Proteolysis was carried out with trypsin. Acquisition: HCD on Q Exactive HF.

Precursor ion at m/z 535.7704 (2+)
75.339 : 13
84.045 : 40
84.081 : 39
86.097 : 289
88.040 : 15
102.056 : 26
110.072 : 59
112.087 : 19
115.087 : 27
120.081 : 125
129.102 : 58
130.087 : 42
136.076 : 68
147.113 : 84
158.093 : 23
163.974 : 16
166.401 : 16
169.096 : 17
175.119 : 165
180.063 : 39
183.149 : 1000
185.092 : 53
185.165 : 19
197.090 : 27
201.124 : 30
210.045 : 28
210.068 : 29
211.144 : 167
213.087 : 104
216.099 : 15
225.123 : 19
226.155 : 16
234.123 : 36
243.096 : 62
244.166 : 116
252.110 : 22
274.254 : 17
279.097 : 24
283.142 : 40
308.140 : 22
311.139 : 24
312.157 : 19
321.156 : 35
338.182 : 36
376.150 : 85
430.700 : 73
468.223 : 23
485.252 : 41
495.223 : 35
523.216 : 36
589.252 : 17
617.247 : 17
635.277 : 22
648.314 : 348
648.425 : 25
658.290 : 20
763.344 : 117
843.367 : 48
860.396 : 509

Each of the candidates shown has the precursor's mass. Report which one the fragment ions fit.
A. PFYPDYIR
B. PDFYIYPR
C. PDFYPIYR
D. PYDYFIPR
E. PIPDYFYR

E.

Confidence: confident
Fragment ions: 175.119 -> y1; 338.182 -> y2; 485.252 -> y3; 648.314 -> y4; 763.344 -> y5; 860.396 -> y6; 430.700 -> y6 2+; 211.144 -> b2; 158.093 -> y1-NH3; 321.156 -> y2-NH3; 468.223 -> y3-NH3; 843.367 -> y6-NH3; 183.149 -> a2; 185.092 -> PD-CO internal; 213.087 -> PD internal; 279.097 -> DY internal; 283.142 -> YF-CO internal; 311.139 -> YF internal; 376.150 -> PDY internal; 523.216 -> PDYF internal; 86.097 -> imm. L/I; 88.040 -> imm. D; 112.087 -> imm. R-NH3; 120.081 -> imm. F; 136.076 -> imm. Y